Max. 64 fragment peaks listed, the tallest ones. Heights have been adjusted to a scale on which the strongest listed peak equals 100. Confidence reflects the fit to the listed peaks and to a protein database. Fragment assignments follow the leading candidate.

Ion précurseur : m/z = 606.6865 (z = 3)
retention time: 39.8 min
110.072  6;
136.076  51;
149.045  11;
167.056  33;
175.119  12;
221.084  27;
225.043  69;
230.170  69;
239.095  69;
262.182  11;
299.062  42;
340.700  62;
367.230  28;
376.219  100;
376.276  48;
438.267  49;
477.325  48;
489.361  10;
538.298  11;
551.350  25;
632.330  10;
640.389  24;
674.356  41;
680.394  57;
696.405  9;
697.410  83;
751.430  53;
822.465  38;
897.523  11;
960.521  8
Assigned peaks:
imm(H) 110.072
imm(Y) 136.076
tag ion 230.170
b(4)(2+) 340.700
b(1) 367.230
b(5)(2+) 376.219
y(1) 376.276
b(2) 438.267
y(2) 477.325
b(3) 551.350
y(3) 640.389
b(4) 680.394
y(4) 697.410
b(5) 751.430
b(6) 822.465
y(6) 897.523
Top candidate: (tmt)-HALEAAVSLGYTK(tmt)
Estimated confidence: very strong
Formula: C77[13C]8H138N18[15N]2O23
Calculated mass: 1817.0453 Da
Mass error: -4.2 ppm
Explained intensity: 68%
Residues the ladder does not order: S8-L9

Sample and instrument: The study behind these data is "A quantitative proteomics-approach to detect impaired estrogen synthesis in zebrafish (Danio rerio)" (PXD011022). The sample under study is from Danio rerio. Sample conditions: material: testis; time: 21 days exposure. Cleavage enzyme: trypsin. Instrument | Q Exactive.